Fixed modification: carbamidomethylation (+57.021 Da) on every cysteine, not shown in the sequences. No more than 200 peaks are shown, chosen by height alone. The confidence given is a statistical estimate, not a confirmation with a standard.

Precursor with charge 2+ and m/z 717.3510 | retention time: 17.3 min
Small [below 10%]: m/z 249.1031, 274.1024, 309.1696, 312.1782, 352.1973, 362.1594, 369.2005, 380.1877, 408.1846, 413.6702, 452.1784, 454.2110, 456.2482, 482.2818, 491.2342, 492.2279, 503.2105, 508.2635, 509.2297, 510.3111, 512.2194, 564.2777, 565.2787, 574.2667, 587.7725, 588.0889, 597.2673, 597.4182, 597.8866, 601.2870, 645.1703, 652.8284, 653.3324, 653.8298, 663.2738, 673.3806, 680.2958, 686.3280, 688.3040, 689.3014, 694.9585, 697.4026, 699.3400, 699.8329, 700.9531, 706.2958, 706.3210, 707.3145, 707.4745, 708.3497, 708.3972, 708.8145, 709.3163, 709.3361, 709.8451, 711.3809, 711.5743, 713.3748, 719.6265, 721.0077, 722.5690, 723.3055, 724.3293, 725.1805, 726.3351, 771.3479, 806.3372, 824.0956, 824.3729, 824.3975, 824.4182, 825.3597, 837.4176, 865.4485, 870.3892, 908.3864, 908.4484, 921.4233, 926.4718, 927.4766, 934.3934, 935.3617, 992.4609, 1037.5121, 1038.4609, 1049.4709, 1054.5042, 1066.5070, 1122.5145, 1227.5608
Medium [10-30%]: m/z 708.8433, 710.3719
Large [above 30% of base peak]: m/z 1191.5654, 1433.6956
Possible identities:
  ELHETNPMLGHR, probability 99%
Molecular formula: C60H96N20O19S; Monoisotopic mass: 1432.6881 Da; Error: -0.5 ppm; Matched intensity: 76%; Backbone bonds with an ion: 9 of 11; Protein match: Pyruvate, phosphate dikinase (CCNA_01538, A0A0H3C7L8); Protein's organism: Caulobacter vibrioides; Stretches of unproven order: P7-M8, H11-R12
Peak annotations: 1433.6956 = parent, 1191.5654 = y10, 708.8433 = parent-NH3^2, 710.3719 = y6, 509.2297 = b4, 711.3809 = y6 isotope, 708.3497 = parent-H2O^2, 1054.5042 = y9, 824.4182 = y7, 724.3293 = b6, 380.1877 = b3, 482.2818 = y4, 587.7725 = y10-NH3^2, 653.3324 = y11^2 isotope, 652.8284 = y11^2, 369.2005 = y3, 653.8298 = y11^2 2nd isotope, 312.1782 = y2, 352.1973 = a3, 934.3934 = b8-H2O, 908.4484 = y8-NH3, 1122.5145 = b10, 706.3210 = b6-H2O

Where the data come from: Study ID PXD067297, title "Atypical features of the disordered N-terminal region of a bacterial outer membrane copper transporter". The sample was sourced from Caulobacter vibrioides NA1000. Sample details: strain: NA1000; medium: PYE. The protease here was trypsin. Acquisition instrument: timsTOF Pro.